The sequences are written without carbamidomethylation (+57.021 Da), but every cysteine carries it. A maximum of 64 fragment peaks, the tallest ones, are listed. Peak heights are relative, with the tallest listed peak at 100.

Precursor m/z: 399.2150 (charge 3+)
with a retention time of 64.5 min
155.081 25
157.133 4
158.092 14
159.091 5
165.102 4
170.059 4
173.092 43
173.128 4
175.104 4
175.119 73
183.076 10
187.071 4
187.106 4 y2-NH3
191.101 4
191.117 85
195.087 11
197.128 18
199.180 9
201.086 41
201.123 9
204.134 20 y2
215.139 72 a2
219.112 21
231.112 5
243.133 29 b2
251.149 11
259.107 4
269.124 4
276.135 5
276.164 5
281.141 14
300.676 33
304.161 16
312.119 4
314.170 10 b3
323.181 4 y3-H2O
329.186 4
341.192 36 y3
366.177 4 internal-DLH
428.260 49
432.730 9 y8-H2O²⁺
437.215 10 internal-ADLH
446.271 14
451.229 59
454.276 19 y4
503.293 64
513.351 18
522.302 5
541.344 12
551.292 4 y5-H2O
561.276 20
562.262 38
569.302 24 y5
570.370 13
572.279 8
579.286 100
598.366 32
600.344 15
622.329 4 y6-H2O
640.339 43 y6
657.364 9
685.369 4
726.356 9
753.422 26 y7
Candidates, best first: {"LEAELADLHGK": "99%"}
Backbone bonds with an ion: 8 of 10
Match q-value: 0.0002
Protein's organism: Ruegeria pomeroyi

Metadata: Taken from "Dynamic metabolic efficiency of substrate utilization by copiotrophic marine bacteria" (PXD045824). The study covers Alteromonas macleodii and Ruegeria pomeroyi DSS-3. Sample details: strain: DSS-3; material: cells; medium: acetate. The protease used was trypsin. MS used: Orbitrap Fusion.